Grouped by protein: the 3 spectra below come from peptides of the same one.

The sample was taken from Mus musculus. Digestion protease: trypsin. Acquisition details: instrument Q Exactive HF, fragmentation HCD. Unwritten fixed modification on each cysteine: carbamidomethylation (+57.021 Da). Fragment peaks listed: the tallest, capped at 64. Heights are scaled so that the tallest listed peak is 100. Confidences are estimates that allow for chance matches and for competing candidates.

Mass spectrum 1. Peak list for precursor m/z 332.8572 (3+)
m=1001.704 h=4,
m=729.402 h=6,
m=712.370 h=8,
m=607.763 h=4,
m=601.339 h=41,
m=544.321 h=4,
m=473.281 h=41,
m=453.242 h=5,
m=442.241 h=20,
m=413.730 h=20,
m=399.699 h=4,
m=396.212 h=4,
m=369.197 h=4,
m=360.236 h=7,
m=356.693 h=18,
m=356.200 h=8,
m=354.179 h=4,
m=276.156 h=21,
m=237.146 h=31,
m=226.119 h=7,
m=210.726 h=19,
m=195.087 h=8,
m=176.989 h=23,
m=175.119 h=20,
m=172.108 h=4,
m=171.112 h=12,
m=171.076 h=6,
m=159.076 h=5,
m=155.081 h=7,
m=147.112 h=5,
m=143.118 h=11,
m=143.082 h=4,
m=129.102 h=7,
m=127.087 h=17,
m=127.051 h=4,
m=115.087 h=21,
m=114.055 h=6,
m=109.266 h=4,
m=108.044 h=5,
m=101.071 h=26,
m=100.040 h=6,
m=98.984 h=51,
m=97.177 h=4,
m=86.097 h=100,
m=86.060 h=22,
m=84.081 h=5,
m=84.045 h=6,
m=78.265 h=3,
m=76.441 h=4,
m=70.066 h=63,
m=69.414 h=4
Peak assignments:
y_1+ +R 175.12
y_3+ +GK 360.24
y_4+ +P[Oxidation] 473.28
y_4++ 237.15
y_5+ +A 544.32
y_6+ +G 601.34
y_7+ +Q 729.40
y_8++ +P 413.73
y_8+++ 276.16
y_9++ +G 442.24
b_2+ +LG 171.11
b_5+ +PQG 453.24
y_3-NH3++ 172.11
y_7-NH3+ 712.37
y_7-NH3++ 356.69
a_2+ 143.12
int(GP-CO) 127.09
int(P[Oxidation]G-CO) 143.08
int(GP) 155.08
int(P[Oxidation]G) 171.08
int(PQ) 226.12
int(PQGA) 354.18
immonium P 70.07
immonium Q-NH3 84.05
immonium K-NH3 84.08
immonium L/I 86.10
immonium Q 101.07
Likeliest peptide: LGPQGAP[Oxidation]GKR
Posterior probability: 0.90

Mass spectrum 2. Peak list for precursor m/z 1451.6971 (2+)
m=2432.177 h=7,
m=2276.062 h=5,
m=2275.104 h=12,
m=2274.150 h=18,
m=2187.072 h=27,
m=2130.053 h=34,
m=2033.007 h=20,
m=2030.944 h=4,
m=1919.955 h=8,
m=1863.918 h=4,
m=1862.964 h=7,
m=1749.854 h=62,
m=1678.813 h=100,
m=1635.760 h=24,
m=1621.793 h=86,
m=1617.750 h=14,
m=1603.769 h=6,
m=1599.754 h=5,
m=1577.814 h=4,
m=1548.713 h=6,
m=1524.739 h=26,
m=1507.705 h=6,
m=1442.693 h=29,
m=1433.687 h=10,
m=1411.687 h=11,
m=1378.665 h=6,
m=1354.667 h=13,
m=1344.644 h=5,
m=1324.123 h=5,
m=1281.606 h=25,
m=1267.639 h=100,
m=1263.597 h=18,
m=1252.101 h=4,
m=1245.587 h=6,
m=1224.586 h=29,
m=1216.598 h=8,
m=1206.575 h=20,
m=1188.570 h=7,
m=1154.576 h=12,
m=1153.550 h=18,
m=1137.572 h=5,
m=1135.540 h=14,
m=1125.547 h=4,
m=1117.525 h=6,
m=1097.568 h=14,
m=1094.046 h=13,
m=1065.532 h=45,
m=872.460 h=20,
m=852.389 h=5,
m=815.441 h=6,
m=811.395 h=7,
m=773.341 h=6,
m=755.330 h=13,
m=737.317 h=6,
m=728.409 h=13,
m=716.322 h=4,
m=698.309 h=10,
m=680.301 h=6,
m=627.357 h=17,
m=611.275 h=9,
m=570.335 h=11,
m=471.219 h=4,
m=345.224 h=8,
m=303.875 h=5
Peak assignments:
y_3+ +GIR 345.22
y_5+ +PQ 570.34
y_6+ +G 627.36
y_7+ +T 728.41
y_8+ +S 815.44
y_9+ +G 872.46
y_11+ +PQ 1097.57
y_12+ +G 1154.58
y_13+ +P[Oxidation] 1267.64
y_14+ +S 1354.67
y_15+ +G 1411.69
y_16+ +P[Oxidation] 1524.74
y_17+ +P 1621.79
y_17++ 811.40
y_18+ +G 1678.81
y_19+ +A 1749.85
y_21+ +GL 1919.96
y_22+ +P[Oxidation] 2033.01
y_23+ +P 2130.05
y_23++ 1065.53
y_24+ +G 2187.07
y_24++ 1094.05
y_25++ +S 1137.57
y_27+ +GT 2432.18
y_27++ 1216.60
y_28++ +A 1252.10
y_30++ +GS 1324.12
b_6+ 471.22
b_9+ +GTS 716.32
b_10+ +G 773.34
b_14+ 1153.55
b_15+ +A 1224.59
b_16+ +G 1281.61
b_17+ +P 1378.67
b_19+ +P[Oxidation]G 1548.71
b_20+ +S 1635.76
b_24+ 2030.94
b_27+ +GST 2276.06
y_16-NH3+ 1507.71
y_17-H2O+ 1603.77
b_8-H2O+ 611.28
b_9-H2O+ 698.31
b_10-H2O+ 755.33
b_11-H2O+ 852.39
b_14-H2O+ 1135.54
b_15-H2O+ 1206.58
b_16-H2O+ 1263.60
b_20-H2O+ 1617.75
a_14+ 1125.55
parent-H2O++ 1442.69
Likeliest peptide: GPTGSAGTSGPP[Oxidation]GLAGPP[Oxidation]GSP[Oxidation]GPQGSTGPQGIR
Posterior probability: 0.90

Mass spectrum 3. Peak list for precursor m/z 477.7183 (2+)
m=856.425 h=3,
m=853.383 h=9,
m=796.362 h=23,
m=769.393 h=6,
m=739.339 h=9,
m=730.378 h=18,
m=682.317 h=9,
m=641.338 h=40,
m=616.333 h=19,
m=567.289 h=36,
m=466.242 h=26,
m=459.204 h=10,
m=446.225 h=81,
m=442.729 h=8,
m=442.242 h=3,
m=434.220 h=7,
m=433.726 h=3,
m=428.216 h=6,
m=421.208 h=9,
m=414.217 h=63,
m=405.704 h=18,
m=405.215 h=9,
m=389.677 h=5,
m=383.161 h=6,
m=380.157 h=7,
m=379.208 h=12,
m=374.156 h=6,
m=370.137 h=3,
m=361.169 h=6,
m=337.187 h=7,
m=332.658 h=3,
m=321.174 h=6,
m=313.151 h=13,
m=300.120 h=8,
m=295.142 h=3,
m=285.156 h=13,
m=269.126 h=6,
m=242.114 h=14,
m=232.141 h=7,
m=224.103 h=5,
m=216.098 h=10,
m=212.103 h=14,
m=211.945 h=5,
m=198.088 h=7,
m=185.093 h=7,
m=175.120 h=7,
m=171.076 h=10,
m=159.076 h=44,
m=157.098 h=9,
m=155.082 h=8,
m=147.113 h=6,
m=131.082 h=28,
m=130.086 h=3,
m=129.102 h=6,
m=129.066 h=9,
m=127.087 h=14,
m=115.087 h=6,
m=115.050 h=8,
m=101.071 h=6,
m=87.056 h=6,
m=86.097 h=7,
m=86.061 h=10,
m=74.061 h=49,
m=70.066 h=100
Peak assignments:
y_1+ +R 175.12
y_2+ +G 232.14
y_3+ +F 379.21
y_4+ +S 466.24
y_5+ +T 567.29
y_6+ +D 682.32
y_7+ +G 739.34
y_8+ +G 796.36
y_9+ +G 853.38
b_2+ +TG 159.08
b_3+ +G 216.10
y_6-H2O++ 332.66
y_7-H2O++ 361.17
y_8-H2O++ 389.68
b_3-H2O+ 198.09
b_5-H2O+ 370.14
a_1+ 74.06
a_2+ 131.08
Likeliest peptide: TGGGDTSFGR
Posterior probability: 0.99

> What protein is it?
Collagen alpha-2(V) chain (Col5a2, Q3U962).

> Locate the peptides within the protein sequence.
TGGGDTSFGR (98-107), LGPQGAPGKR (345-354), GPTGSAGTSGPPGLAGPPGSPGPQGSTGPQGIR (430-462).

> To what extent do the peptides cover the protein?
4% coverage, from 53 of 1497 residues.